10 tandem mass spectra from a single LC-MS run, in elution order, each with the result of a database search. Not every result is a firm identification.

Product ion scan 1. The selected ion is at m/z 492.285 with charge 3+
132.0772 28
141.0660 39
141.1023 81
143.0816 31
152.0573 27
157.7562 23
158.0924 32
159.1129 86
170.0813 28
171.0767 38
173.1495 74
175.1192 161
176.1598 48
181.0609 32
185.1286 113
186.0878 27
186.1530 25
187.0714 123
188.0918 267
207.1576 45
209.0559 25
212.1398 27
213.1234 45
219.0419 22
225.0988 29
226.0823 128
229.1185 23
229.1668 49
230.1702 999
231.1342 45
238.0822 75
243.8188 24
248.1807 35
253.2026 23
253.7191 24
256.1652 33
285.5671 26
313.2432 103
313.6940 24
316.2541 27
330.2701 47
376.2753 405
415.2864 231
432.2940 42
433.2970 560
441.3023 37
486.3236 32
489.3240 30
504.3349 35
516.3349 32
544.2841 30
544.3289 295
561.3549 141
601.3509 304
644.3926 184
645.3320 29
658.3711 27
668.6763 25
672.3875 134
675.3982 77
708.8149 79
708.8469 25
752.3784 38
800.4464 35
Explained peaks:
376.2753	y1
433.2970	y2
561.3549	y3
675.3982	y4
415.2864	b2
544.3289	b3
601.3509	b4
672.3875	b5
800.4464	b6
658.3711	y4-17
330.2701	a1
516.3349	a3
644.3926	a5
230.1702	whole tag
Rank 1: K[TMT6plex]GEGAQNQGK[TMT6plex] (confidence 0.98)
Theoretical neutral mass: 1473.8305 Da | Intensity explained: 58% | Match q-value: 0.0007 | Species: Mus musculus

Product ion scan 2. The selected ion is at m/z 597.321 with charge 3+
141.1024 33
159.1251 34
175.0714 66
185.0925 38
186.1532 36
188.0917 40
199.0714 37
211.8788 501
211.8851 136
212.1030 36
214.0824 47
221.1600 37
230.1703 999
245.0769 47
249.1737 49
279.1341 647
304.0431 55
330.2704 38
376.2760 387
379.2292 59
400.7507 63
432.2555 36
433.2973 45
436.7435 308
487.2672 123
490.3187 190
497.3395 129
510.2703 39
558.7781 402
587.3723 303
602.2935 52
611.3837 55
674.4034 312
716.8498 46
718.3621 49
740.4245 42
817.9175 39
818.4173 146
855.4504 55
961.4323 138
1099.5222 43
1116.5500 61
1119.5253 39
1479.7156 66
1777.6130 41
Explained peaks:
376.2760	y1
490.3187	y2
587.3723	y3
674.4034	y4
716.8498	y10^2+
379.2292	b4^2+
436.7435	b5^2+
1116.5500	b7
558.7781	b7^2+
602.2935	b8^2+
497.3395	b2-17
249.1737	b2-17^2+
611.3837	b3-17
740.4245	b4-17
855.4504	b5-17
1099.5222	b7-17
330.2704	a1
185.0925	internal SP
212.1030	internal PN
245.0769	internal ED
230.1703	whole tag
Rank 1: [TMT6plex]-KRNEDEDSPNK[TMT6plex] (confidence 0.95)
Theoretical neutral mass: 1788.9372 Da | Intensity explained: 59% | Species: Mus musculus

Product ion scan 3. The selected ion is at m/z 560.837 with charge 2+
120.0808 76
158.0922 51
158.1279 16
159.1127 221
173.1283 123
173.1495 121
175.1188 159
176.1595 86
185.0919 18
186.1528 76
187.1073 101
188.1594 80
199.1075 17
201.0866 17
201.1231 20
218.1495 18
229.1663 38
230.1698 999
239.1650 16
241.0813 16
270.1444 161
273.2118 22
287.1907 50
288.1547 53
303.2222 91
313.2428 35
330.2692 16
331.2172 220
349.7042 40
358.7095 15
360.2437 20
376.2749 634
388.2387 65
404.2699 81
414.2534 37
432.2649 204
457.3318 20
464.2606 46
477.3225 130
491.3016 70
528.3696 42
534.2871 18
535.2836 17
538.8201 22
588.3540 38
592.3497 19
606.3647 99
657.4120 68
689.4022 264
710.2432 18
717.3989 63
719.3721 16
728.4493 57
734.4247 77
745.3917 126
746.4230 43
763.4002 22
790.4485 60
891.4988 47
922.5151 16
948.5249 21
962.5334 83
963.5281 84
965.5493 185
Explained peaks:
175.1188	y1
464.2606	y4
457.3318	b2
528.3696	b3
657.4120	b4
728.4493	b5
158.0922	y1-17
745.3917	y7-18
330.2692	a1
120.0808	F immonium
230.1698	whole tag
Rank 1: K[TMT6plex]VAEAFAR (confidence 0.75) / [TMT6plex]-KVAEAFAR (confidence 0.05)
Positional isomers that this scan does not fully resolve.

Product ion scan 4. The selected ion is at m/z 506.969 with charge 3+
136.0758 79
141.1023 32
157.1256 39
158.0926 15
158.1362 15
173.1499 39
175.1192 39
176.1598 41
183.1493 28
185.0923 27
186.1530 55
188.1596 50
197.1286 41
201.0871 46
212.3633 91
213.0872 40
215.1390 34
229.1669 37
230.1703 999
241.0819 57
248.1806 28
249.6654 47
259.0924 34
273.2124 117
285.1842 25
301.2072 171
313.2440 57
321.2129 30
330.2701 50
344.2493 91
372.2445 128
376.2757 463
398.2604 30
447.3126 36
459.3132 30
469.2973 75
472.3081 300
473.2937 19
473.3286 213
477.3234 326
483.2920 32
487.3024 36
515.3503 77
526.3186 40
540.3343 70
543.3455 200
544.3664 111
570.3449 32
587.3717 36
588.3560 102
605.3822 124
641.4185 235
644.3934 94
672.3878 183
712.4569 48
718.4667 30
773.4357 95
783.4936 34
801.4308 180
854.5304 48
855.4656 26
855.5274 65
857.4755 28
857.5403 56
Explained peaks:
376.2757	y1
477.3234	y2
605.3822	y3
718.4667	y4
472.3081	b2
543.3455	b3
672.3878	b4
801.4308	b5
459.3132	y2-18
587.3717	y3-18
588.3560	y3-17
526.3186	b3-17
330.2701	a1
515.3503	a3
644.3934	a4
773.4357	a5
230.1703	whole tag
Rank 1: K[TMT6plex]NAEELQTK[TMT6plex] (confidence 0.95)
Theoretical neutral mass: 1517.8819 Da | Intensity explained: 55% | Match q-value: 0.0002 | Species: Mus musculus

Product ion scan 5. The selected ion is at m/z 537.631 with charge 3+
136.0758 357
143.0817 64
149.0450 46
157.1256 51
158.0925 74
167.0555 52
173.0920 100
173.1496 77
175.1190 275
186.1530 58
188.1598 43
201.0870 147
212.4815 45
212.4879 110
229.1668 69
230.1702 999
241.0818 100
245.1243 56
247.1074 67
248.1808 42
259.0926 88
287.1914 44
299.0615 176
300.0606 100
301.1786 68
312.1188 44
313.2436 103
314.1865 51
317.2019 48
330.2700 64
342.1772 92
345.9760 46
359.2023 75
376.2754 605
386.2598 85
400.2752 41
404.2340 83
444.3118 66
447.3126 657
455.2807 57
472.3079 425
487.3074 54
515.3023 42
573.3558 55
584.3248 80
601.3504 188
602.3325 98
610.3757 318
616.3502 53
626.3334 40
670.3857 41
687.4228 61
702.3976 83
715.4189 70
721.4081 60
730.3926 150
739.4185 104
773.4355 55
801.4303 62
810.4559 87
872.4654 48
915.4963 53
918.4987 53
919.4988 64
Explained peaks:
376.2754	y1
447.3126	y2
610.3757	y3
739.4185	y4
810.4559	y5
472.3079	b2
601.3504	b3
301.1786	b3^2+
730.3926	b4
801.4303	b5
872.4654	b6
721.4081	y4-18
455.2807	b2-17
584.3248	b3-17
444.3118	a2
573.3558	a3
702.3976	a4
773.4355	a5
143.0817	internal AA
173.0920	internal EA-28
201.0870	internal EA
241.0818	internal EE-18
259.0926	internal EE
487.3074	internal K[TMT6plex]E
616.3502	internal K[TMT6plex]EE
136.0758	Y immonium
230.1702	whole tag
Rank 1: NK[TMT6plex]EEAAEYAK[TMT6plex] (confidence 0.99)
Theoretical neutral mass: 1609.8717 Da | Intensity explained: 66% | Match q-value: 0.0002 | Species: Mus musculus

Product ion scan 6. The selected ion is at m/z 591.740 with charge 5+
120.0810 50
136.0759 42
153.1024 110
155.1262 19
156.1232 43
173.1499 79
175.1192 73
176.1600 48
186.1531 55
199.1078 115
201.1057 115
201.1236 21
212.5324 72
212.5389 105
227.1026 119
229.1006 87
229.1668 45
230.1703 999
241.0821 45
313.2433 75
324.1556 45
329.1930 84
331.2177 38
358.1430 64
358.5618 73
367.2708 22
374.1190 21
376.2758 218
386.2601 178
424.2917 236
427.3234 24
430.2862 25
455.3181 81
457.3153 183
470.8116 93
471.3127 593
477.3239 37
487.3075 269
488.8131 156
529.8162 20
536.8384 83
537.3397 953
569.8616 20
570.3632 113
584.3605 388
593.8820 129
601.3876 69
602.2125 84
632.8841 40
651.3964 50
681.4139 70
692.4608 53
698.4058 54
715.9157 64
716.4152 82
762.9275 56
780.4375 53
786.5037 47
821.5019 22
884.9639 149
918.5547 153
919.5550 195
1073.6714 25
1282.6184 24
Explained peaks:
376.2758	y1
367.2708	y2^2+
424.2917	y3^2+
488.8131	y4^2+
1073.6714	y5
537.3397	y5^2+
358.5618	y5^3+
593.8820	y6^2+
651.3964	y7^2+
715.9157	y8^2+
780.4375	y9^2+
487.3075	b2
584.3605	b3
471.3127	b4^2+
632.8841	b7^2+
698.4058	b8^2+
762.9275	b9^2+
884.9639	b11^2+
199.1078	internal EP-28
201.1057	internal PM-28
227.1026	internal EP
229.1006	internal PM
324.1556	internal PEP
358.1430	internal EPM
374.1190	internal EED
427.3234	internal PK[TMT6plex]-28
455.3181	internal PK[TMT6plex]
602.2125	internal PMEED
681.4139	internal EPK[TMT6plex]P
230.1703	whole tag
716.4152	y8^2+ isotope
Rank 1: K[TMT6plex]EPK[TMT6plex]PEPMEEDLPENK[TMT6plex]K[TMT6plex] (confidence 0.95)
Theoretical neutral mass: 2953.6606 Da | Intensity explained: 70% | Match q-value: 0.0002 | Species: Mus musculus

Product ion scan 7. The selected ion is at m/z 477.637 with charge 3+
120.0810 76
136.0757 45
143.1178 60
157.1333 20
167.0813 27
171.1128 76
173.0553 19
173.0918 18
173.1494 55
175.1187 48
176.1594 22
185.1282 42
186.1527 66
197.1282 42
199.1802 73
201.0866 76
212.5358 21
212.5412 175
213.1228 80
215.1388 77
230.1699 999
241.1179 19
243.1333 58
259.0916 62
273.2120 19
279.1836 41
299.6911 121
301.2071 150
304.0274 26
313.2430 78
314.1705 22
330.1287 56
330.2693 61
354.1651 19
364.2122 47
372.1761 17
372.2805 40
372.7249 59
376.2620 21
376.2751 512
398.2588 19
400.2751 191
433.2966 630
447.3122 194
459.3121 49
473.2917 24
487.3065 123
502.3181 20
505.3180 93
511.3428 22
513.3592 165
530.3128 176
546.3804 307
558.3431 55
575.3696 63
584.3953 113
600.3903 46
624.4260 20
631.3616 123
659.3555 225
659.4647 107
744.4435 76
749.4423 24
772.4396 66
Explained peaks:
376.2751	y1
433.2966	y2
546.3804	y3
659.4647	y4
173.0553	b2
530.3128	b3
659.3555	b4
772.4396	b5
502.3181	a3
631.3616	a4
744.4435	a5
600.3903	internal K[TMT6plex]EL
230.1699	whole tag
Rank 1: GDK[TMT6plex]ELLIGK[TMT6plex] (confidence 0.99)
Theoretical neutral mass: 1429.8910 Da | Intensity explained: 51% | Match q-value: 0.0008

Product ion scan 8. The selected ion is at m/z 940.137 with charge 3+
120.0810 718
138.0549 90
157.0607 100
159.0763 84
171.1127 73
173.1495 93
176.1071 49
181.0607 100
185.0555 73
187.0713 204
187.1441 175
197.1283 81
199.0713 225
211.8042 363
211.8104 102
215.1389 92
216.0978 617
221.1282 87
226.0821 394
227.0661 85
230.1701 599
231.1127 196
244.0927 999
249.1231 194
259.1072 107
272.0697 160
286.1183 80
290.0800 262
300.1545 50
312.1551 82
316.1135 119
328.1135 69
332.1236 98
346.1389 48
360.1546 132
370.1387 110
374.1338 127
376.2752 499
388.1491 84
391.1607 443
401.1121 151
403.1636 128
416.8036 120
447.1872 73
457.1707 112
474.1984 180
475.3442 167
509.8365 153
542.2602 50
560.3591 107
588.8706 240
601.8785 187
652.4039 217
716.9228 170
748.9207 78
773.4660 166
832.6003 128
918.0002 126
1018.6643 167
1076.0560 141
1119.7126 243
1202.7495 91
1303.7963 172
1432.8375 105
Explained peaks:
376.2752	y1
475.3442	y2
832.6003	y3
416.8036	y3^2+
1018.6643	y5
509.8365	y5^2+
1119.7126	y6
560.3591	y6^2+
748.9207	y9^2+
244.0927	b2
391.1607	b3
1202.7495	y7-64
1303.7963	y8-64
1432.8375	y9-64
716.9228	y9-64^2+
226.0821	b2-18
227.0661	b2-17
374.1338	b3-17
474.1984	b4-18
216.0978	a2
159.0763	internal TG
171.1127	internal LG
187.0713	internal GE
187.1441	internal TL-28
197.1283	internal TL-18
215.1389	internal TL
221.1282	internal FT-28
231.1127	internal FT-18
249.1231	internal FT
272.0697	internal EC[Carbamidomethyl]-18
290.0800	internal EC[Carbamidomethyl]
300.1545	internal LGE
316.1135	internal GEE
403.1636	internal C[Carbamidomethyl]EL
120.0810	F immonium
230.1701	whole tag
Rank 1: NEFTLGEEC[Carbamidomethyl]ELETM[Oxidation]TGEK[TMT6plex]VK[TMT6plex] (confidence 0.90)
Theoretical neutral mass: 2817.3818 Da | Intensity explained: 70% | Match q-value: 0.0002 | Species: Mus musculus

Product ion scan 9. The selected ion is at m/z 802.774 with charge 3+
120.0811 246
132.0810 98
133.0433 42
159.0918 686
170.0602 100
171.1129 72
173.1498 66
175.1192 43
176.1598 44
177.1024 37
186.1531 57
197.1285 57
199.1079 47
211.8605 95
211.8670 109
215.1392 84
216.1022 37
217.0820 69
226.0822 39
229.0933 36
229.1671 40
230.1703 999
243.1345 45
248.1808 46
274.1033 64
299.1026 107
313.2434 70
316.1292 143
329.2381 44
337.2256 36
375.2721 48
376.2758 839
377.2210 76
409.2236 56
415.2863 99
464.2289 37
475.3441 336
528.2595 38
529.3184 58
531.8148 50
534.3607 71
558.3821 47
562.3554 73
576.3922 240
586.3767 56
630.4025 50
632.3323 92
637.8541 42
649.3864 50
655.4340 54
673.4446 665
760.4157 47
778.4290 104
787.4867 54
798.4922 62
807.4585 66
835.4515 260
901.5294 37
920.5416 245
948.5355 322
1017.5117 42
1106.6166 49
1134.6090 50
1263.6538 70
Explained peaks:
376.2758	y1
475.3441	y2
576.3922	y3
673.4446	y4
337.2256	y4^2+
787.4867	y5
901.5294	y6
415.2863	b2
562.3554	b3
649.3864	b4
778.4290	b5
835.4515	b6
948.5355	b7
1134.6090	b8
1263.6538	b9
632.3323	b9^2+
558.3821	y3-18
655.4340	y4-18
760.4157	b5-18
409.2236	b6-18^2+
534.3607	a3
807.4585	a6
920.5416	a7
1106.6166	a8
171.1129	internal GL
199.1079	internal PT
215.1392	internal EI-28
217.0820	internal SE
229.0933	internal NN
243.1345	internal EI
274.1033	internal SEG
316.1292	internal WE
120.0811	F immonium
159.0918	W immonium
230.1703	whole tag
Rank 1: K[TMT6plex]GFSEGLWEIENNPTVK[TMT6plex] (confidence 0.95)
Theoretical neutral mass: 2405.2997 Da | Intensity explained: 79% | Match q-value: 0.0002 | Species: Mus musculus

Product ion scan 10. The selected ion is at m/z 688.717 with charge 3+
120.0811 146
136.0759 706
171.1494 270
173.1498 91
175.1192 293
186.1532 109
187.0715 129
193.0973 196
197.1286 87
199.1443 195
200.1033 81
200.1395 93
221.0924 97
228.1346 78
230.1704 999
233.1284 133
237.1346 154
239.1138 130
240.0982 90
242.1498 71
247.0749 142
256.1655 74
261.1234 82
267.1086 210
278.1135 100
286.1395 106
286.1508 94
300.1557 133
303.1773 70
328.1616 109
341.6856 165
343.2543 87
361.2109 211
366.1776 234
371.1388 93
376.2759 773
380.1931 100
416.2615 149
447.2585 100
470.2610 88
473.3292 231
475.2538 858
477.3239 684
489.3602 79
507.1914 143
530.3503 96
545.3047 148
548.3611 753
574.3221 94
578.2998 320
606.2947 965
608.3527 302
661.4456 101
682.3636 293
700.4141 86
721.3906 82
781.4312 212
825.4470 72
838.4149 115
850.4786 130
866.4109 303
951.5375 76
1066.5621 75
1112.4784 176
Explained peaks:
376.2759	y1
477.3239	y2
548.3611	y3
661.4456	y4
199.1443	b2
256.1655	b3
825.4470	b8
530.3503	y3-18
171.1494	a2
286.1395	internal VGE
300.1557	internal GEL
328.1616	internal AQQ
136.0759	Y immonium
230.1704	whole tag
Rank 1: VVGELAQQMIGYNLATK[TMT6plex] (confidence 0.90)
Theoretical neutral mass: 2063.1288 Da | Intensity explained: 37% | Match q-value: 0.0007 | Species: Mus musculus

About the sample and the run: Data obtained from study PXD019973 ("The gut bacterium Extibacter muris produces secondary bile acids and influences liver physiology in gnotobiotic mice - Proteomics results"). This one is from Mus musculus. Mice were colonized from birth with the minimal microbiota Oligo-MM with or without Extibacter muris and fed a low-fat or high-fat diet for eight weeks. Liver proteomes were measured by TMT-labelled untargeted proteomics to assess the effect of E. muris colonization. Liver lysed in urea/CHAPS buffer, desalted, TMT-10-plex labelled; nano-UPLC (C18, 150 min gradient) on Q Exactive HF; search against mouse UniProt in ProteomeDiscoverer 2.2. Experimental condition: material: liver. Proteins were cut into peptides with trypsin. Recorded on Q Exactive HF.